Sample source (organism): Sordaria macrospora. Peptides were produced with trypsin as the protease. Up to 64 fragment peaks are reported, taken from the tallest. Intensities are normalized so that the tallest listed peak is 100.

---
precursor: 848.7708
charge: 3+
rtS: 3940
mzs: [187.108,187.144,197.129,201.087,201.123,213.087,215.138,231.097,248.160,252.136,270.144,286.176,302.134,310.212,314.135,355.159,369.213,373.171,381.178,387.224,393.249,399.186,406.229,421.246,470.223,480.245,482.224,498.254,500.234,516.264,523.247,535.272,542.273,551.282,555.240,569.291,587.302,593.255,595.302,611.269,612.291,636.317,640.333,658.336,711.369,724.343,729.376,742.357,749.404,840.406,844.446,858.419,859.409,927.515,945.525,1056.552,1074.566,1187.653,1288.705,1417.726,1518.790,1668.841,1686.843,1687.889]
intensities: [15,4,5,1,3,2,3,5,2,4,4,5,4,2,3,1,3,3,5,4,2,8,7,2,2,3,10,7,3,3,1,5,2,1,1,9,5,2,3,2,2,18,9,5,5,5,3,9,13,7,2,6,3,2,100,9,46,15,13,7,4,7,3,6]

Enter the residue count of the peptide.
Its length is 25 residues.

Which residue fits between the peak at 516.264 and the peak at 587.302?
The difference is 71.038, which corresponds to alanine (A), residue mass 71.037.

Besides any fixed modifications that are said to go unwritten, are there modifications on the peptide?
No.

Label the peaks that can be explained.
248.160,y(2) +TK
406.229,y(4) +SA
535.272,y(5) +E
636.317,y(6) +T
749.404,y(7) +I
945.525,y(9) +PV
1074.566,y(10) +E
1187.653,y(11) +I
1288.705,y(12) +T
1417.726,y(13) +E
1518.790,y(14) +T
187.108,b(2) +SV
286.176,b(3) +V
387.224,b(4) +T
516.264,b(5) +E
587.302,b(6) +A
658.336,b(7) +A
729.376,b(8) +A
858.419,b(9) +E
927.515,y(9)-H2O
1056.552,y(10)-H2O
369.213,b(4)-H2O
498.254,b(5)-H2O
569.291,b(6)-H2O
640.333,b(7)-H2O
711.369,b(8)-H2O
840.406,b(9)-H2O
187.144,internal-TI-CO
197.129,internal-PV
201.087,internal-EA
201.123,internal-VT
213.087,internal-TE-H2O
215.138,internal-TI
231.097,internal-TE
252.136,internal-PAT-H2O
270.144,internal-PAT
302.134,internal-TEA
310.212,internal-PVI
373.171,internal-TEAA
399.186,internal-EPAT
500.234,internal-PATET

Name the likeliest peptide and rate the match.
* SVVTEAAAEPATETIEPVITESATK	99%

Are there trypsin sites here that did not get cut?
Zero missed sites.

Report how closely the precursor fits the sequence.
Calculated m/z: 848.7691; error: +2.0 ppm.